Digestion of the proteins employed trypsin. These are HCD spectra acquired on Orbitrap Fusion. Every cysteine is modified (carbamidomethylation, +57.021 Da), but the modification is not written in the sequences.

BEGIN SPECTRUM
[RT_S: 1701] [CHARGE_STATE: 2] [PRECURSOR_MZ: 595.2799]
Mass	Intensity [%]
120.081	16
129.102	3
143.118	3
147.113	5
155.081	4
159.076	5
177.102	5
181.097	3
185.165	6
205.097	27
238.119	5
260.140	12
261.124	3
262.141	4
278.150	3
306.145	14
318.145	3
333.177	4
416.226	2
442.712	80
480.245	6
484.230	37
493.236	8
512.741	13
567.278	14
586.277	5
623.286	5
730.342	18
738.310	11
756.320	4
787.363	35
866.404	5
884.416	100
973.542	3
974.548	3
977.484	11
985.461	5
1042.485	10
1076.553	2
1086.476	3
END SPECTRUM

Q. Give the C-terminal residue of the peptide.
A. K, lysine.

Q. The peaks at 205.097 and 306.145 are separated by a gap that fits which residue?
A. The separation is 101.048, consistent with threonine (T) at residue mass 101.048.

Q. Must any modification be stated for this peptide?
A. No modification to report.

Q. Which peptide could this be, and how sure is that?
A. FGTPGYSFADK
Chance of being right: 99%

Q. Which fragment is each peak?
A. 147.11 (y1+ +K), 262.14 (y2+ +D), 333.18 (y3+ +A), 480.25 (y4+ +F), 567.28 (y5+ +S), 730.34 (y6+ +Y), 787.36 (y7+ +G), 884.42 (y8+ +P), 442.71 (y8++), 985.46 (y9+ +T), 493.24 (y9++), 1042.49 (y10+ +G), 205.10 (b2+ +FG), 306.15 (b3+ +T), 623.29 (b6+ +PGY), 129.10 (y1-H2O+), 866.40 (y8-H2O+), 484.23 (y9-H2O++), 512.74 (y10-H2O++), 177.10 (a2+), 278.15 (a3+), 586.28 (prec-H2O++), 155.08 (int(PG)), 159.08 (int(GT)), 318.15 (int(PGY)), 120.08 (imm F)

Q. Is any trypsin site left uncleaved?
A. Zero missed sites.

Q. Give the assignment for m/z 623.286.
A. What appears at m/z 623.286 is b6+, namely the first 6 residues (FGTPGY), charge 1+.